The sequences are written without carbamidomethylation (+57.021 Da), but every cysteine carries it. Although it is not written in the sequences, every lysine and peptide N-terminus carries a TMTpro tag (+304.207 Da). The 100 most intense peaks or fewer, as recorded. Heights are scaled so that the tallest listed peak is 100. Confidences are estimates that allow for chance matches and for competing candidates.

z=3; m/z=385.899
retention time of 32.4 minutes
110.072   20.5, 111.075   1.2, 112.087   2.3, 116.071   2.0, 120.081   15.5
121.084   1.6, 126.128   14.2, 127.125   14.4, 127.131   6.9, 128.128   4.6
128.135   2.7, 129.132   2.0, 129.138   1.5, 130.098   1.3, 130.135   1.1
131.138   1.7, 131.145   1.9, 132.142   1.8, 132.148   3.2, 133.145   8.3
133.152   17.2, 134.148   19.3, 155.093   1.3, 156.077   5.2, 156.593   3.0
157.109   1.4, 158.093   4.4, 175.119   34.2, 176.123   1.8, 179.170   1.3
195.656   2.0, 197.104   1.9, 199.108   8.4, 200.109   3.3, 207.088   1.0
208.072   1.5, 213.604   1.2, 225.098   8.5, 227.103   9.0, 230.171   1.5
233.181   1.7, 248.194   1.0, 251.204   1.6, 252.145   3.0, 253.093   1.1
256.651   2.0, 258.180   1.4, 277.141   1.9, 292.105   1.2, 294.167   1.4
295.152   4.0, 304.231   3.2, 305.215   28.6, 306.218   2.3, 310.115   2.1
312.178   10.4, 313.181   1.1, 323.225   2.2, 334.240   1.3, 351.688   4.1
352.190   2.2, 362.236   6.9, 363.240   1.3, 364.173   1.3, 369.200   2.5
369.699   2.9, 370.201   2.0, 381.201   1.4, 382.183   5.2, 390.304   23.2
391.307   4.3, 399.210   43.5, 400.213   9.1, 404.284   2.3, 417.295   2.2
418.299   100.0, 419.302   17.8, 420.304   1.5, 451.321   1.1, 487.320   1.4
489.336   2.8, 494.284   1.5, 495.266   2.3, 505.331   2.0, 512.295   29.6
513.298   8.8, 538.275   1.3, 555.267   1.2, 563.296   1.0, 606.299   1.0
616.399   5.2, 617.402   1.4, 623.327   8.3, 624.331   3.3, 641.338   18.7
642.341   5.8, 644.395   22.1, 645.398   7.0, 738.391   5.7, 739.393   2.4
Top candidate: LPEISHR
Conf.: near certain, 99%
Competing matches: nothing close
Modified residues: only the fixed ones
Formula: C45[13C]7H87N13[15N]2O14
Calculated monoisotopic mass: 1154.6732 Da
Share of listed intensity explained: 86%
Bond coverage: 6 of 6
Organism: Homo sapiens
Measured neutral mass: 1154.675 Da
Fragment annotation: 418.299 -> b1; 399.210 -> y3; 175.119 -> y1; 512.295 -> y4; 305.215 -> tag ion; 390.304 -> a1; 644.395 -> b3; 110.072 -> immonium H; 134.148 -> reporter; 641.338 -> y5; 419.302 -> b1 M+1; 133.152 -> reporter; 127.125 -> reporter; 126.128 -> reporter; 312.178 -> y2; 400.213 -> y3 M+1; 227.103 -> internal PE; 513.298 -> y4 M+1; 225.098 -> internal SH; 199.108 -> internal PE-28; 133.145 -> reporter; 623.327 -> y5-18; 645.398 -> b3 M+1; 127.131 -> reporter; 642.341 -> y5 M+1; 738.391 -> y6; 382.183 -> y3-17; 616.399 -> a3; 128.128 -> reporter; 158.093 -> y1-17; 391.307 -> a1 M+1; 295.152 -> y2-17; 624.331 -> y5-18 M+1; 132.148 -> reporter; 156.593 -> y2^2; 369.699 -> y6^2; 128.135 -> reporter; 739.393 -> y6 M+1; 112.087 -> immonium R-17; 495.266 -> y4-17; 306.218 -> tag ion M+1; 129.132 -> reporter; 370.201 -> y6^2 M+1; 256.651 -> y4^2; 197.104 -> internal SH-28; 131.145 -> reporter; 132.142 -> reporter; 176.123 -> y1 M+1; 131.138 -> reporter; 494.284 -> y4-18; 420.304 -> b1 M+2; 129.138 -> reporter; 381.201 -> y3-18; 617.402 -> a3 M+1; 157.109 -> y1-18; 294.167 -> y2-18; 111.075 -> immonium H M+1; 313.181 -> y2 M+1; 130.135 -> reporter; 207.088 -> internal SH-18

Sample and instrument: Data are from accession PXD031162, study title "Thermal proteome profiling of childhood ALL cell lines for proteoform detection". Organism: Homo sapiens. Sample details: material: cells; health: childhood B cell precursor acute lymphoblastic leukemia; extract: soluble protein after heat treatment; fraction: 55. Protease: trypsin. Spectra were recorded on Q Exactive HF using HCD fragmentation.